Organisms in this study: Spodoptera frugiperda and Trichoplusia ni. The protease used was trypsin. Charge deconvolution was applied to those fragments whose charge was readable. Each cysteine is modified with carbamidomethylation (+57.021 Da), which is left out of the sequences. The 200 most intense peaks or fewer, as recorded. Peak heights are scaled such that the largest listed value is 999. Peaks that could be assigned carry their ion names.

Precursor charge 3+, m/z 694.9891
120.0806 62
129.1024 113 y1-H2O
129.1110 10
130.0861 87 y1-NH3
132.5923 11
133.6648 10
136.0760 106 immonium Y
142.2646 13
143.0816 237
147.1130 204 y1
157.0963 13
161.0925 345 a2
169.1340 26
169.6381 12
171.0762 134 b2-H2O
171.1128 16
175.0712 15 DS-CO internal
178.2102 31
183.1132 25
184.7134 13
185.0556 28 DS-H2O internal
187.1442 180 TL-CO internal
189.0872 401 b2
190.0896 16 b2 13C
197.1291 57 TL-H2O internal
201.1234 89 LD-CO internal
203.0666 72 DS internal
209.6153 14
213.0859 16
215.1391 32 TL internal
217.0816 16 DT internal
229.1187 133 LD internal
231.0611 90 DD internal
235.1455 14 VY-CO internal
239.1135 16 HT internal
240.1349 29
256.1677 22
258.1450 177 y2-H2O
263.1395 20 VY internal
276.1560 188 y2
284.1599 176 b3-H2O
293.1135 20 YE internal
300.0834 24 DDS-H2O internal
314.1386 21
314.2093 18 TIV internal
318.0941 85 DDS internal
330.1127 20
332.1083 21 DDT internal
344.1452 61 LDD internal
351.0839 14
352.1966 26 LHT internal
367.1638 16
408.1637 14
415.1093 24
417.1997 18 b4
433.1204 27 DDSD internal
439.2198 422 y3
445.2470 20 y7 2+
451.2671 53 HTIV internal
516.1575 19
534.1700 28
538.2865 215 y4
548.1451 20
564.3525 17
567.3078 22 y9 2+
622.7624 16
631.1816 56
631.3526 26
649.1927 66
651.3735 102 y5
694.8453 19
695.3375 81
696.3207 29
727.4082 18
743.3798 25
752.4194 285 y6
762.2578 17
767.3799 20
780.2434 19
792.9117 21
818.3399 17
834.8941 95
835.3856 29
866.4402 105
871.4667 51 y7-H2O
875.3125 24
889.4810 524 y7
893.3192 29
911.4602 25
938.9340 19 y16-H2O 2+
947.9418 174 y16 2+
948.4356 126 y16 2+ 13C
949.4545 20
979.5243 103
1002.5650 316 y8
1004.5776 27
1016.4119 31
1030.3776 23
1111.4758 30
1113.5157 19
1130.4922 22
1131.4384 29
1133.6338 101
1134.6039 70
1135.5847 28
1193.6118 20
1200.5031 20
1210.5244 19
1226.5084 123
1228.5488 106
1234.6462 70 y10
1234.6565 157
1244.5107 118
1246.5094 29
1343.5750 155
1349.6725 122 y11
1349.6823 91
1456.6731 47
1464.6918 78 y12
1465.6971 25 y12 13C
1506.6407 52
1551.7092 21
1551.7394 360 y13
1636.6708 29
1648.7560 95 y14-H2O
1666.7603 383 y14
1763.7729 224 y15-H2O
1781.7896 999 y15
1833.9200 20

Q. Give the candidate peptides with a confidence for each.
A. STLDDSDDTMLHTIVYEK
Est. probability: 99%

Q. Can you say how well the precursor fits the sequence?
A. Calculated m/z: 694.9894; error: -0.4 ppm.

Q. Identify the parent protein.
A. Condensin complex subunit 3 (LOC113502750, A0A7E5WHQ5, Trichoplusia ni), residues 1174 to 1191.

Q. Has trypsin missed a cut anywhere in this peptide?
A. Zero.

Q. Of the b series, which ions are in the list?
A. b2 and b4.